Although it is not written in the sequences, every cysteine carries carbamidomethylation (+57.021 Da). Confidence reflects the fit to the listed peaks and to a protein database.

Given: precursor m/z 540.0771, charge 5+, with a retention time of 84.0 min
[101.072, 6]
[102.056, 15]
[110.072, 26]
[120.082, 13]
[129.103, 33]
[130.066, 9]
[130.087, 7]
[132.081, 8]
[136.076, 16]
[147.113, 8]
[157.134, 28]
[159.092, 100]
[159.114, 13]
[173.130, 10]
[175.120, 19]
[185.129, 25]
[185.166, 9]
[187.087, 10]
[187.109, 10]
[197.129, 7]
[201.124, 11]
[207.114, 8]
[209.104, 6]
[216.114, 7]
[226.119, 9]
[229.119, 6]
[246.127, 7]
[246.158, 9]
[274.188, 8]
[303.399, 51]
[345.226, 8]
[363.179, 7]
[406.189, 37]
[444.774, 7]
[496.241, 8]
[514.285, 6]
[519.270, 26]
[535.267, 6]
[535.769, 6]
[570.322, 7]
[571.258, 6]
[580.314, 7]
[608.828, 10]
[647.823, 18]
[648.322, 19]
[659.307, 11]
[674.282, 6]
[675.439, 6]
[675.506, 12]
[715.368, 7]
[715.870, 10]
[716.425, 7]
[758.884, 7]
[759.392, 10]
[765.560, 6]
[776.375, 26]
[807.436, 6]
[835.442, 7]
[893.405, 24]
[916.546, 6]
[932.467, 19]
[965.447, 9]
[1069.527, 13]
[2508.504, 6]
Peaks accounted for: y1 = 175.120; y2 = 246.158; y3 = 406.189; y4 = 519.270; y5 = 648.322; y7 = 776.375; y9 = 932.467; y10 = 1069.527; y10++ = 535.267; y12++ = 647.823; b6 = 716.425; b8 = 916.546; b10++ = 580.314; b11++ = 608.828; b9-H2O++ = 514.285; int VT-CO = 173.130; int VT = 201.124; int PQ = 226.119; int VE = 229.119; int PQH = 363.179; immonium Q = 101.072; immonium E = 102.056; immonium H = 110.072; immonium W = 159.092; y10++ 13C = 535.769
Candidate peptides:
1. KTHHLVTVENGWPQHGVGAEICAR, confident
Formula: C117H182N38O34S | Theoretical neutral mass: 2695.3401 Da | Precursor mass error: +3.3 ppm | Intensity explained: 49% | Organism: Drosophila melanogaster | Residues whose order the peaks leave open: K1-V6, T7-V8, E9-N10, P13-Q14, G16-V17, G18-A19

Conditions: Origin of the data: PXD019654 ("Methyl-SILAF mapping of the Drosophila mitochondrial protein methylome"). The origin of the sample is Drosophila melanogaster. Peptides were generated by digestion with trypsin. The method of fragmentation was HCD.